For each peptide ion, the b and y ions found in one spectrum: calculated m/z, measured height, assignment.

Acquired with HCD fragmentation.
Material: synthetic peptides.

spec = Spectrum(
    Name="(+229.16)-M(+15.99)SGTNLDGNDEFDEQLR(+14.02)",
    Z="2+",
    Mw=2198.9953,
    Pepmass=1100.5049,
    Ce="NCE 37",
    mz_array=np.array([189.135, 302.219, 377.206, 430.277, 464.238, 559.320, 674.347, 736.350, 821.415, 849.434, 950.458, 964.461, 1065.485, 1179.528, 1236.549, 1351.576, 1464.660, 1578.703, 1736.772, 1823.804]),
    intensity_array=np.array([70, 10, 17, 26, 4, 100, 8, 10, 21, 7, 56, 11, 10, 5, 95, 20, 8, 17, 12, 10]),
    assignment=["y1", "y2", "b1", "y3", "b2", "y4", "y5", "b5", "y6", "b6", "y7", "b7", "y8", "y9", "y10", "y11", "y12", "y13", "y15", "y16"]
)

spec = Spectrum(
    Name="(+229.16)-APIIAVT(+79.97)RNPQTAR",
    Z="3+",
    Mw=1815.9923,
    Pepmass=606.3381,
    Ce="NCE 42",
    mz_array=np.array([175.119, 246.156, 286.661, 301.207, 347.204, 398.260, 421.733, 475.262, 511.344, 572.315, 624.428, 686.358, 695.465, 794.534]),
    intensity_array=np.array([92, 11, 7, 100, 11, 16, 14, 4, 95, 45, 50, 26, 34, 5]),
    assignment=["y1", "y2", "y5²⁺", "b1", "y3", "b2", "y7²⁺", "y4", "b3", "y5", "b4", "y6", "b5", "b6"]
)

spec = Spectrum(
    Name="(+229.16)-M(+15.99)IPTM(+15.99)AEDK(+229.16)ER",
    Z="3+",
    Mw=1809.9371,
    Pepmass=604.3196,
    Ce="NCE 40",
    mz_array=np.array([175.119, 304.162, 331.213, 377.206, 388.727, 453.248, 488.767, 490.290, 612.808, 661.419, 688.390, 717.877, 754.399, 776.446, 905.489, 976.526, 1224.609, 1321.662]),
    intensity_array=np.array([66, 6, 100, 29, 32, 4, 18, 23, 1, 11, 5, 5, 7, 6, 6, 11, 1, 2]),
    assignment=["y1", "y2", "y3²⁺", "b1", "y4²⁺", "y5²⁺", "y6²⁺", "b2", "y8²⁺", "y3", "b4", "y10²⁺", "b9²⁺", "y4", "y5", "y6", "y8", "y9"]
)

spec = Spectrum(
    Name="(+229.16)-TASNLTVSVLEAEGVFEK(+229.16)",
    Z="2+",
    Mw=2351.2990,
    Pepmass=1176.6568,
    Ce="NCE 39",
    mz_array=np.array([331.218, 376.276, 402.255, 489.287, 505.318, 603.330, 652.387, 716.414, 751.455, 808.477, 817.462, 916.530, 937.519, 1003.562, 1008.556, 1102.631, 1137.599, 1215.715, 1250.683, 1344.757, 1349.751, 1415.794, 1436.783]),
    intensity_array=np.array([47, 100, 47, 36, 50, 93, 69, 68, 12, 51, 79, 41, 20, 40, 32, 15, 17, 16, 21, 11, 6, 5, 18]),
    assignment=["b1", "y1", "b2", "b3", "y2", "b4", "y3", "b5", "y4", "y5", "b6", "b7", "y6", "b8", "y7", "b9", "y8", "b10", "y9", "b11", "y10", "b12", "y11"]
)

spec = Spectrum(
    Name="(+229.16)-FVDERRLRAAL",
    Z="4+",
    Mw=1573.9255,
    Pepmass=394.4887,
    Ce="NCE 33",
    mz_array=np.array([132.102, 285.859, 328.874, 350.235, 377.239, 430.277, 476.307, 481.951, 543.361, 591.334]),
    intensity_array=np.array([3, 7, 100, 1, 13, 1, 4, 2, 1, 41]),
    assignment=["y1", "y7³⁺", "y8³⁺", "y6²⁺", "b1", "y4", "b2", "b10³⁺", "y5", "b3"]
)

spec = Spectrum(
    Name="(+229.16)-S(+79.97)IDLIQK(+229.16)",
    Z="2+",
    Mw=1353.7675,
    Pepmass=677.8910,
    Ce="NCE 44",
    mz_array=np.array([376.276, 397.169, 504.334, 617.418, 625.280, 730.502, 738.364, 845.529, 958.613]),
    intensity_array=np.array([99, 30, 100, 46, 16, 44, 5, 20, 10]),
    assignment=["y1", "b1", "y2", "y3", "b3", "y4", "b4", "y5", "y6"]
)

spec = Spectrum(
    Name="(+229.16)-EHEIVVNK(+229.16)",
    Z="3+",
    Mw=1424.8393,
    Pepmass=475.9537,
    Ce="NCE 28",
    mz_array=np.array([245.663, 248.639, 295.197, 313.161, 344.731, 359.213, 369.703, 376.276, 419.237, 468.771, 490.319, 496.272, 525.793, 589.387, 625.314, 688.456, 738.398, 801.540, 837.467]),
    intensity_array=np.array([1, 4, 6, 55, 2, 1, 100, 13, 62, 7, 67, 10, 1, 54, 28, 21, 15, 2, 7]),
    assignment=["y2²⁺", "b2²⁺", "y3²⁺", "b3²⁺", "y4²⁺", "b1", "b4²⁺", "y1", "b5²⁺", "b6²⁺", "y2", "b2", "b7²⁺", "y3", "b3", "y4", "b4", "y5", "b5"]
)

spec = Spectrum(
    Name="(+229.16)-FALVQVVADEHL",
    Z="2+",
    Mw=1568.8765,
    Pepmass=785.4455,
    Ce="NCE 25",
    mz_array=np.array([269.161, 377.239, 398.203, 448.276, 513.230, 561.360, 584.267, 660.428, 683.336, 719.898, 782.404, 788.487, 887.555, 910.463, 986.624, 1009.531, 1057.661, 1122.615, 1172.688, 1193.652, 1301.730]),
    intensity_array=np.array([49, 6, 24, 5, 12, 9, 20, 14, 11, 100, 4, 18, 23, 4, 21, 3, 11, 2, 22, 4, 36]),
    assignment=["y2", "b1", "y3", "b2", "y4", "b3", "y5", "b4", "y6", "b11²⁺", "y7", "b5", "b6", "y8", "b7", "y9", "b8", "y10", "b9", "y11", "b10"]
)

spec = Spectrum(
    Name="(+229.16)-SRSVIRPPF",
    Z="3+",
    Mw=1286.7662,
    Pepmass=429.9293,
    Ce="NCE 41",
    mz_array=np.array([166.086, 237.155, 263.139, 280.671, 317.202, 330.206, 360.192, 386.748, 516.293, 629.377, 659.404, 728.445, 772.488, 815.477]),
    intensity_array=np.array([9, 28, 100, 36, 17, 66, 83, 38, 32, 60, 11, 32, 19, 40]),
    assignment=["y1", "b2²⁺", "y2", "b3²⁺", "b1", "b4²⁺", "y3", "b5²⁺", "y4", "y5", "b4", "y6", "b5", "y7"]
)

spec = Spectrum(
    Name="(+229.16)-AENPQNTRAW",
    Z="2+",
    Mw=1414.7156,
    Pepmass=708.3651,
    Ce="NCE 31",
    mz_array=np.array([205.097, 276.134, 301.207, 430.250, 432.235, 533.283, 544.293, 570.802, 606.320, 641.346, 647.326, 769.404, 872.437, 883.447, 984.495, 986.480, 1115.523]),
    intensity_array=np.array([13, 18, 33, 58, 10, 26, 98, 89, 27, 9, 11, 50, 100, 28, 21, 83, 51]),
    assignment=["y1", "y2", "b1", "b2", "y3", "y4", "b3", "b8²⁺", "b9²⁺", "b4", "y5", "b5", "y7", "b6", "b7", "y8", "y9"]
)

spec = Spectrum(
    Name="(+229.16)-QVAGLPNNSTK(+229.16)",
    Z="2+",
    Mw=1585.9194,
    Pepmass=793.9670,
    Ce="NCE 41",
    mz_array=np.array([358.229, 376.276, 457.297, 477.323, 528.334, 564.355, 585.356, 678.398, 698.440, 792.441, 889.494, 909.536, 1002.578, 1023.578, 1059.600, 1130.637, 1229.705]),
    intensity_array=np.array([100, 34, 42, 20, 43, 15, 86, 14, 29, 8, 58, 2, 4, 2, 5, 4, 2]),
    assignment=["b1", "y1", "b2", "y2", "b3", "y3", "b4", "y4", "b5", "y5", "y6", "b7", "y7", "b8", "y8", "y9", "y10"]
)

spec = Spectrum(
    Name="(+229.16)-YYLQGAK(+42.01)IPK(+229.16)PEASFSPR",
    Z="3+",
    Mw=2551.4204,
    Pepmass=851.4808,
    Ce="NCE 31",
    mz_array=np.array([175.119, 272.172, 359.204, 393.234, 548.305, 556.297, 664.341, 669.381, 672.877, 729.419, 797.440, 814.472, 832.003, 849.991, 854.461, 878.501, 890.437, 925.498, 942.531, 945.050, 980.569, 999.073, 1024.085, 1080.604, 1095.604, 1097.619, 1141.135, 1189.662, 1208.688, 1247.695, 1344.747]),
    intensity_array=np.array([8, 7, 5, 22, 5, 23, 20, 19, 100, 16, 22, 10, 43, 6, 13, 9, 53, 27, 58, 8, 5, 6, 6, 12, 37, 7, 6, 6, 22, 7, 51]),
    assignment=["y1", "y2", "y3", "b1", "b7²⁺", "b2", "y6", "b3", "y10²⁺", "y11²⁺", "b4", "y12²⁺", "b10²⁺", "y13²⁺", "b5", "y14²⁺", "y8", "b6", "y15²⁺", "b12²⁺", "b13²⁺", "y16²⁺", "b14²⁺", "y17²⁺", "b7", "b15²⁺", "b16²⁺", "b17²⁺", "b8", "y9", "y10"]
)

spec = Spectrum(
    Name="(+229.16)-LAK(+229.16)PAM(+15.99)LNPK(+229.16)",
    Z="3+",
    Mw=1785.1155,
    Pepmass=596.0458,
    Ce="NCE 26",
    mz_array=np.array([343.254, 376.276, 386.278, 414.291, 470.323, 473.328, 508.294, 543.841, 587.371, 600.383, 657.404, 686.923, 700.456, 722.442, 771.549, 847.491, 1015.581]),
    intensity_array=np.array([18, 7, 64, 7, 20, 77, 13, 23, 22, 30, 100, 12, 15, 38, 5, 4, 22]),
    assignment=["b1", "y1", "b3²⁺", "b2", "b5²⁺", "y2", "y7²⁺", "b6²⁺", "y3", "b7²⁺", "b8²⁺", "y8²⁺", "y4", "y9²⁺", "b3", "y5", "y7"]
)